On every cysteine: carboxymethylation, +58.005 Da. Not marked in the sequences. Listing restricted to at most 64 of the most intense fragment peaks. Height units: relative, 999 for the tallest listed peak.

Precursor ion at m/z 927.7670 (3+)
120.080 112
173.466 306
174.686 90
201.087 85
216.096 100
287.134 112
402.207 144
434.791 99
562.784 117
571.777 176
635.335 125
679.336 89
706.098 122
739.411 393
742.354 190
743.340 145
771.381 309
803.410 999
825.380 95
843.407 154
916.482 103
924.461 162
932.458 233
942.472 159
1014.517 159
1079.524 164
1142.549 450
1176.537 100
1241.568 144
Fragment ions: 803.410 is y7 | 402.207 is y7^2 | 932.458 is y8 | 1079.524 is y9 | 742.354 is b6 | 843.407 is b7 | 942.472 is b8 | 1142.549 is b10 | 571.777 is b10^2 | 771.381 is b14^2 | 739.411 is y7-CH4SO | 1176.537 is y10-CH4SO | 825.380 is b7-H2O | 924.461 is b8-H2O | 201.087 is internal-AE | 287.134 is internal-TNA | 120.080 is immonium F
Candidate sequences:
  AYHEQLTVAEITNACFEPANQM[Oxidation]VK | 90%
Modified residues: oxidation on M22
Molecular formula: C120H185N31O41S2
Bonds covered: 8 of 23
Organism: Homo sapiens

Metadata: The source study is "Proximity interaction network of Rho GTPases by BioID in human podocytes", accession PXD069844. Biological source: Homo sapiens. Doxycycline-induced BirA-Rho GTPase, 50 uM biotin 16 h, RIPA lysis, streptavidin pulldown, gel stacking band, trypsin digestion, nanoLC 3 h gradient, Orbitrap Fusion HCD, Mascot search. Digest: trypsin. Acquired on Orbitrap Fusion.